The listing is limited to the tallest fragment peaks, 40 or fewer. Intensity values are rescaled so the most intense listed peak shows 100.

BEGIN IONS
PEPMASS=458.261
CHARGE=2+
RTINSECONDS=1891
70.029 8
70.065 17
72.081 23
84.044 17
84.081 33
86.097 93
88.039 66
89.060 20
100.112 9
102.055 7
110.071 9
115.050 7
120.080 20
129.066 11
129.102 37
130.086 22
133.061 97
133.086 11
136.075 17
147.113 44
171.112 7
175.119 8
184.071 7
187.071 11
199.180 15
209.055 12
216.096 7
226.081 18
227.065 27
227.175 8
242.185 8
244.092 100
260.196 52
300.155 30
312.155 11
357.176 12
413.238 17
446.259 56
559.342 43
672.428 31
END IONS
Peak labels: y1 at 147.113 | y2 at 260.196 | y4 at 446.259 | y5 at 559.342 | y6 at 672.428 | b2 at 244.092 | b3 at 357.176 | y1-H2O at 129.102 | y1-NH3 at 130.086 | y2-H2O at 242.185 | b2-H2O at 226.081 | b2-NH3 at 227.065 | a1 at 88.039 | a2 at 216.096 | int. IG at 171.112 | int. GE at 187.071 | int. LI-CO at 199.180 | int. LI at 227.175 | int. IGE at 300.155 | int. LIGE at 413.238 | E-H2O immonium at 84.044 | K-NH3 immonium at 84.081 | L/I immonium at 86.097 | E immonium at 102.055
Match: DQLIGELK
Match confidence: almost certain, 99%
Chemical formula: C40H70N10O14
Monoisotopic mass: 914.5073 Da
Cleavages seen: 5 of 7
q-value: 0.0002
Species: Canis lupus
Neutral mass: 914.507 Da
Stretches of unproven order: D1-Q2, G5-E6

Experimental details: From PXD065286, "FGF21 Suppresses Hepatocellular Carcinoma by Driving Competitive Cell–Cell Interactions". Material from Canis lupus familiaris was analysed. Experimental condition: strain: MDCK; material: cells; genotype: FLAG-tagged ASK1 stable expression with tetracycline-inducible Scrib shRNA; extract: biotin switch, anti-FLAG immunoprecipitation of ASK1, trypsin digest. Protease for the digest: trypsin. What were the spectra measured on? Q Exactive.